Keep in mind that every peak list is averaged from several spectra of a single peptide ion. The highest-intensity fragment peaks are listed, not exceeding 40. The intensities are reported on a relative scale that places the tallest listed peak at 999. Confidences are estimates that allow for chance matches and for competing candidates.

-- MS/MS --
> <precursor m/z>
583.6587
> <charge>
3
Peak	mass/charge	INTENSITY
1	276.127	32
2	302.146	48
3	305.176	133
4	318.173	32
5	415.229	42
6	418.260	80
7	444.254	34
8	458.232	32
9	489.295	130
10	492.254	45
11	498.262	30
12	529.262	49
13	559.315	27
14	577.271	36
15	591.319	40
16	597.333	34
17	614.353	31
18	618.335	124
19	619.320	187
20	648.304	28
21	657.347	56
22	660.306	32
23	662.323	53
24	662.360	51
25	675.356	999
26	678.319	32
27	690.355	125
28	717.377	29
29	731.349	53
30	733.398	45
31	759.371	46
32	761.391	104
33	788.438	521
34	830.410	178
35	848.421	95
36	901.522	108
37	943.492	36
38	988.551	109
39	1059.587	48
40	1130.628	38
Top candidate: VAMLGFAASLLGEAITGK
Reliability: near certain
Mods: none | Share of listed intensity explained: 85% | Order not shown by the fragments: V1-M3, G5-F6, T16-K18
Ions assigned:
y3	305.176
y4	418.260
y5	489.295
y6	618.335
y7	675.356
y8	788.438
y9	901.522
y10	988.551
y11	1059.587
y12	1130.628
b3	302.146
b4	415.229
b6	619.320
b7	690.355
b8	761.391
b9	848.421
y7-H2O	657.347
b9-H2O	830.410
b10-H2O	943.492
a6	591.319
a7	662.360
a8	733.398
internal GFA	276.127
internal LGF	318.173

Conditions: The sample material stems from Zea mays. The experiment used CID for fragmentation.